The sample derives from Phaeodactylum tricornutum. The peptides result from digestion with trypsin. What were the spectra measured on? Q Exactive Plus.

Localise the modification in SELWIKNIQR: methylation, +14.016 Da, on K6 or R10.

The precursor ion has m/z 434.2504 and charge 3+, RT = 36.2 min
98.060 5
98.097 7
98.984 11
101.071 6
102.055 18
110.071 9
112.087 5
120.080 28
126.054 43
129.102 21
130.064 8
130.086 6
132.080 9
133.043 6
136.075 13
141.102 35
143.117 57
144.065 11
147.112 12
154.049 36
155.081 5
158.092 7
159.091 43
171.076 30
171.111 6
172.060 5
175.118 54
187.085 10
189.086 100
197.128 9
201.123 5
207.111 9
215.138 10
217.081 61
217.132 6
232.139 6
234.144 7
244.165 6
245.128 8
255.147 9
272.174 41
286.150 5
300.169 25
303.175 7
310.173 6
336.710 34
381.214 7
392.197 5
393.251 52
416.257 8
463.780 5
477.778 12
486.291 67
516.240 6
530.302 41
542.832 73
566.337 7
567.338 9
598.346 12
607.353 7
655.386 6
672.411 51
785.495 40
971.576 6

With the modification on K6 there is a fit to y1 at 175.118, y3 at 416.257 and y4 at 530.302; with it on R10 there is not. The residue carrying it is K6: SELWIK(+14.02)NIQR.

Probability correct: 0.90
Peak identities:
101.071 → Imm-Q
102.055 → Imm-E
112.087 → Imm-R-NH3
158.092 → y1-NH3
159.091 → Imm-W
175.118 → y1
189.086 → a2
217.081 → b2
272.174 → internal-LW-CO
286.150 → y2-NH3
300.169 → internal-LW
303.175 → y2
336.710 → y5++
393.251 → y6++
416.257 → y3
477.778 → y7-NH3++
486.291 → y7++
516.240 → b4
530.302 → y4
542.832 → y8++
598.346 → y9-H2O++
607.353 → y9++
655.386 → y5-NH3
672.411 → y5
785.495 → y6
971.576 → y7